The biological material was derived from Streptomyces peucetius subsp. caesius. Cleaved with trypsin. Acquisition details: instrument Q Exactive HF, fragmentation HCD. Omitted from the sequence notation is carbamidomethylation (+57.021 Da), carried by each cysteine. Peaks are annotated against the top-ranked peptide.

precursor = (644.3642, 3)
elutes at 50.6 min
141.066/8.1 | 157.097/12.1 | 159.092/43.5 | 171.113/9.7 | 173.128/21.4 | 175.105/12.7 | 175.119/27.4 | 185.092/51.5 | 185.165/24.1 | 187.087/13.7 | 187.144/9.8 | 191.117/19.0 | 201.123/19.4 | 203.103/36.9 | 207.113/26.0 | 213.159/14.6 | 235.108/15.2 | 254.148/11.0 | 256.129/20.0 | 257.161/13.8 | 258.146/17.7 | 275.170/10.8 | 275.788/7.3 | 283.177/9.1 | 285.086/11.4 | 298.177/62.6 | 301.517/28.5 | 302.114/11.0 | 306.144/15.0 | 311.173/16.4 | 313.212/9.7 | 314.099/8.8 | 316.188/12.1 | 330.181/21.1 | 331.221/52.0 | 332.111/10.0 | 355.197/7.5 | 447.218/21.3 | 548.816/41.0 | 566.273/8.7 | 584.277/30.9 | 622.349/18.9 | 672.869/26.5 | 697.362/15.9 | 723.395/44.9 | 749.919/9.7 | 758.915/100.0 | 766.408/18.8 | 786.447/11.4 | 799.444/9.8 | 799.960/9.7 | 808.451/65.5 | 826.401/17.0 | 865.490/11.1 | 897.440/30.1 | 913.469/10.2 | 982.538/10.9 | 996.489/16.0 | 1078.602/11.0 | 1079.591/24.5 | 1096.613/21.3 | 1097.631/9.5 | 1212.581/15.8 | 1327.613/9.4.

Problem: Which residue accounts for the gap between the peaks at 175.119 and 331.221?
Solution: The distance between the peaks is 156.102, which fits the residue mass of arginine (R), 156.101.

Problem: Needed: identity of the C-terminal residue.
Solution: It is arginine (R).

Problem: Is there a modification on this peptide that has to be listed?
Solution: No, nothing to report.

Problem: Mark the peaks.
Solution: 175.119 y1, 331.221 y2, 1096.613 y11, 548.816 y11++, 622.349 y12++, 672.869 y13++, 723.395 y14++, 758.915 y15++, 808.451 y16++, 203.103 b2, 316.188 b3, 313.212 y2-H2O, 982.538 y10-NH3, 1078.602 y11-H2O, 1079.591 y11-NH3, 749.919 y15-H2O++, 799.444 y16-H2O++, 185.092 b2-H2O, 298.177 b3-H2O, 175.105 a2, 157.097 internal GV, 171.113 internal VA, 185.165 internal IV-CO, 213.159 internal IV, 311.173 internal PGGV

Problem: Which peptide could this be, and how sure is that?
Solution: TTIVATTFPGGVVLAGDRR
Match confidence: firm, 99%